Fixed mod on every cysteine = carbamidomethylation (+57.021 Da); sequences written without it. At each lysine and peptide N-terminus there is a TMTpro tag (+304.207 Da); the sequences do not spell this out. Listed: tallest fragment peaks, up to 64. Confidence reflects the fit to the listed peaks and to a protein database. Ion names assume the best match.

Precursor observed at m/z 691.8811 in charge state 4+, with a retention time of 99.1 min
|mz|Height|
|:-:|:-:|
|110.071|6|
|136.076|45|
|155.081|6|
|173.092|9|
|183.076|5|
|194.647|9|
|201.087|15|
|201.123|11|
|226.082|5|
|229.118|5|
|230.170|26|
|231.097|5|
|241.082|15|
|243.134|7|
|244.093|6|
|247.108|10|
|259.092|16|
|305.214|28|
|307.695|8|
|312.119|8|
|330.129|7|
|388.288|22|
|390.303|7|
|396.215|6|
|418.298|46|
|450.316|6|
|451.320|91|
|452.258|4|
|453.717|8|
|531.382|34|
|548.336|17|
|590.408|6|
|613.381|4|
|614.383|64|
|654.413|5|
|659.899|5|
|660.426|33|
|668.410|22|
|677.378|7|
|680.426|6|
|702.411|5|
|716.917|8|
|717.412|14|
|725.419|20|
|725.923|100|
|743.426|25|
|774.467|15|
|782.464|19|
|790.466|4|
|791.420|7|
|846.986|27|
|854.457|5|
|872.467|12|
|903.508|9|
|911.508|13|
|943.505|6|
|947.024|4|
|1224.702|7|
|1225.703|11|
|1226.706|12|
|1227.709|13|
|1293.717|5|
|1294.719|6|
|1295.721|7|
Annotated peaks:
- b7++, 725.923
- y1+, 451.320
- y2+, 614.383
- b1+, 418.298
- Imm-Y, 136.076
- b2+, 531.382
- b3+, 660.426
- cleaved tag, 305.214
- b9++, 846.986
- y3+, 743.426
- b6++, 668.410
- y3-H2O+, 725.419
- b8++, 782.464
- int. KD, 548.336
- int. EE, 259.092
- b4+, 774.467
- int. EE-H2O, 241.082
- int. EA, 201.087
- b7-NH3++, 717.412
- b10++, 911.508
- y4+, 872.467
- int. DL-CO, 201.123
- int. EA-CO, 173.092
- b5+, 903.508
- b7-H2O++, 716.917
- y2++, 307.695
- int. EEA-H2O, 312.119
- int. EEA, 330.129
- int. EKD, 677.378
- a1+, 390.303
- int. NEKD, 791.420
- int. LE, 243.134
- int. EN, 244.093
- y5+, 943.505
- int. DL, 229.118
- int. EA-H2O, 183.076
- b6-NH3++, 659.899
- y4-H2O+, 854.457
- int. EE-CO, 231.097
- int. EN-H2O, 226.082
- int. EKDL, 790.466
- b11++, 947.024
Interpretation: ILENEKDLEEAEEYK [0.99]
Modifications: only the fixed ones
Molecular formula: C104[13C]21H201N21[15N]6O41
Mass error: -1.7 ppm
Bonds covered: 14 of 14
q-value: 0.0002
Protein: Tubulin-specific chaperone A (TBCA, O75347)
Protein positions: 81-95
Measured neutral mass: 2763.495 Da

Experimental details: The sample was taken from Homo sapiens. The enzyme used for digestion was trypsin. MS2 spectra: HCD, acquired on Orbitrap Exploris 480.